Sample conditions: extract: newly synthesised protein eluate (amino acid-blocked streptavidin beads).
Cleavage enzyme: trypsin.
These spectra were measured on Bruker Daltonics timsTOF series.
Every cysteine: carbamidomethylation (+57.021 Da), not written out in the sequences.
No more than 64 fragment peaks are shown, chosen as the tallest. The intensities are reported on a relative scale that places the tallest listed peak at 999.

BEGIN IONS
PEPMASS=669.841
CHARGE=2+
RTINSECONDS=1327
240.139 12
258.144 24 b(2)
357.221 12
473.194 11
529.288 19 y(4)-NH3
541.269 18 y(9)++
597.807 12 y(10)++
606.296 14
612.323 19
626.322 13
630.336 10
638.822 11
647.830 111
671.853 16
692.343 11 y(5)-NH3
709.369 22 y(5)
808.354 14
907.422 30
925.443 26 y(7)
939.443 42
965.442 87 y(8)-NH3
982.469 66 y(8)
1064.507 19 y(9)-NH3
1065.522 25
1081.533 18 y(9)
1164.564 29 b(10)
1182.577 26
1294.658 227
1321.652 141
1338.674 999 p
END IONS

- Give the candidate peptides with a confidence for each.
  [+43.0058]-TLVGSEYNTRR
Confidence: good

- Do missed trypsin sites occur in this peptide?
  n = 1; after R10.

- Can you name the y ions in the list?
  y5, y7, y8, y9 and y10.